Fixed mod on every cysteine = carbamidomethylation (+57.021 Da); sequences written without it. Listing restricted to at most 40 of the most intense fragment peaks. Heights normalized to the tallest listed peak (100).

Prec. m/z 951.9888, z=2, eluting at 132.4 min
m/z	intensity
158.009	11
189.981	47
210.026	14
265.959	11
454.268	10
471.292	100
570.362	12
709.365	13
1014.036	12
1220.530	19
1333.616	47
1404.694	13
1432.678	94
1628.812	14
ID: ESDMRDELMLIVPVQK, 0.90
Mods: none
Elemental formula: C81H139N21O27S2
Theoretical neutral mass: 1901.9591 Da
Precursor mass error: +2.1 ppm
Share of listed intensity explained: 74%
Cleavages seen: 4 of 15
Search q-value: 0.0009
Organism: Trypanosoma cruzi
Observed mass: 1901.963 Da
Residues whose order the peaks leave open: E1-L10, P13-V14, Q15-K16
Fragment matches:
y4-NH3 454.27
y4 471.29
y5 570.36
b10 1220.53
b11 1333.62
a12 1404.69
b12 1432.68
b14 1628.81

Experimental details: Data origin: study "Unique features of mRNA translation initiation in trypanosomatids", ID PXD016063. The study's record names Leishmania tarentolae and Trypanosoma cruzi strain CL Brener. Proteins precipitated with ammonium acetate in methanol, trypsin digested, analysed by nanoLC-MS/MS on a Q Exactive Plus with EASY-nLC 1000. Digestion was done with trypsin.